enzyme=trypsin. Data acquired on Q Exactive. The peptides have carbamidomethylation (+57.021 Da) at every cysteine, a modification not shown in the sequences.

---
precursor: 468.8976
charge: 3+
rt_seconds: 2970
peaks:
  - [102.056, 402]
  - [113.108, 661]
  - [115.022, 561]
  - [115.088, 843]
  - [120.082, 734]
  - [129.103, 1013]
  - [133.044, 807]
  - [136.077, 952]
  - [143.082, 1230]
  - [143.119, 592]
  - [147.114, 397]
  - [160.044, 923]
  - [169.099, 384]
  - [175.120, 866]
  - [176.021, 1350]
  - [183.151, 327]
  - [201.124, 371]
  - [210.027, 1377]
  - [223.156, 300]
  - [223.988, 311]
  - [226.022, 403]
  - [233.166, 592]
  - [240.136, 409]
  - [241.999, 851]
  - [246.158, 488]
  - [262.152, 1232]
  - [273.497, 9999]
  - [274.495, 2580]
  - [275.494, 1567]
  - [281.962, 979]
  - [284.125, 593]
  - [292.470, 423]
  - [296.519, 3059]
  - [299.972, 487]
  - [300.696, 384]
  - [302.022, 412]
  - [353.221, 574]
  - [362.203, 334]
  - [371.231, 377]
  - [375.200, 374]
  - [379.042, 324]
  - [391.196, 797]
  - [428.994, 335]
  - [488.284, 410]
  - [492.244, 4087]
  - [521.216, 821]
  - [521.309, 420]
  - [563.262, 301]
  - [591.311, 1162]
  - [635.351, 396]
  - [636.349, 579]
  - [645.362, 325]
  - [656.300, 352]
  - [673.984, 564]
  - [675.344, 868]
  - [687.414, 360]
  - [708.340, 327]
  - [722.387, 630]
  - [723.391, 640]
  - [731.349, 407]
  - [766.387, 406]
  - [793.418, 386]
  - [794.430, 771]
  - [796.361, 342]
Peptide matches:
1. EKLPADCVTESR, confident
Modifications: only the fixed ones; Molecular formula: C57H97N17O22S; Monoisotopic mass: 1403.6715 Da; Intensity explained: 20%; Backbone bonds with an ion: 6 of 11
Ions assigned:
* 102.056 = a1+
* 133.044 = immonium C(cam)
* 175.120 = y1+
* 240.136 = b2-H2O+
* 262.152 = y2+
* 353.221 = b3-H2O+
* 371.231 = b3+
* 391.196 = y3+
* 492.244 = y4+
* 521.309 = b5-H2O+
* 563.262 = b10-H2O++
* 591.311 = y5+